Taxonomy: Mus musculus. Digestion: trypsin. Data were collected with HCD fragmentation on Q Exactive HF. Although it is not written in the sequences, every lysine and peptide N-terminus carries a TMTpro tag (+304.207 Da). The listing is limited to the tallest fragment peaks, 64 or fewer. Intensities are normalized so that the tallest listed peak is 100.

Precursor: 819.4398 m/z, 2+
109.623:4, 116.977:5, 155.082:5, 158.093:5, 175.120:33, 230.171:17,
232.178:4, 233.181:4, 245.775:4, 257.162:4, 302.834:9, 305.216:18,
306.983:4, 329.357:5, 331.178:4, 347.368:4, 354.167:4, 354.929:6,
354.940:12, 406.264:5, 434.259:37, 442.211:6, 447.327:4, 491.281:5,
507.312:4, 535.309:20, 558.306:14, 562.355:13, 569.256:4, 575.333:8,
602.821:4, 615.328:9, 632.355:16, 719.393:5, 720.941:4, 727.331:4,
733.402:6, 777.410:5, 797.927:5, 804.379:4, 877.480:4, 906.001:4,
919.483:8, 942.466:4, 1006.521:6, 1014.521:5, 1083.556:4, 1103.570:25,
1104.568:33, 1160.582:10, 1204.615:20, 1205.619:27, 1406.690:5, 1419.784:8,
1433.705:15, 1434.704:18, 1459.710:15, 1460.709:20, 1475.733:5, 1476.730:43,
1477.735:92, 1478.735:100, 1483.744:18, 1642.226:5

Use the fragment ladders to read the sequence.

Precursor neutral mass is 1636.865 Da (m/z 819.4398, charge state 2+).

The y series goes from the C-terminus, and its starting value is water plus a proton (19.018):
y1 175.120: +156.102 = R
y? 575.333: +400.213 = residues left unassigned
y? 733.402: +158.069 = maybe A + S, or G + T; order not shown
y? 919.483: +186.081 = W
y? 1103.570: +184.087 = maybe P + S; order not shown
y? 1204.615: +101.045 = T
Last y -> MH+ (whole peptide): 433.26 = E with the terminal +304.21

b ions, from the N-terminus, starting at a proton (1.007):
b1 434.259: +433.252 = E with the terminal +304.21
b2 535.309: +101.050 = T
b3 632.355: +97.046 = P
b4 719.393: +87.038 = S
b6 1006.521: +287.128 = maybe M + R, or T + W; order not shown

Between the cleavages of b 1006.521 and y 733.402, by the precursor mass: 101.04 = T
Between the cleavages of b 1006.521 and y 575.333, by the precursor mass: 57.03 = G

Together the steps give ETPSWTG[gap 400.213]R, with each open stretch written as its mass.

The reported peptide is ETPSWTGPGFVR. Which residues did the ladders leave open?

- PGFV: calculated 400.211, observed 400.213
Peptide mass: 1636.853 Da (calculated).

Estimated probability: 0.99
Identified fragments: 175.120 y1+; 575.333 y5+; 733.402 y7+; 919.483 y8+; 1103.570 y10+; 1204.615 y11+; 434.259 b1+; 535.309 b2+; 632.355 b3+; 719.393 b4+; 1006.521 b6+; 158.093 y1-NH3+; 257.162 y2-NH3+; 558.306 y5-NH3+; 615.328 y6-NH3+; 406.264 a1+; 507.312 a2+; 442.211 internal-WTGP; 305.216 intact tag; 1104.568 y10+ 13C; 1205.619 y11+ 13C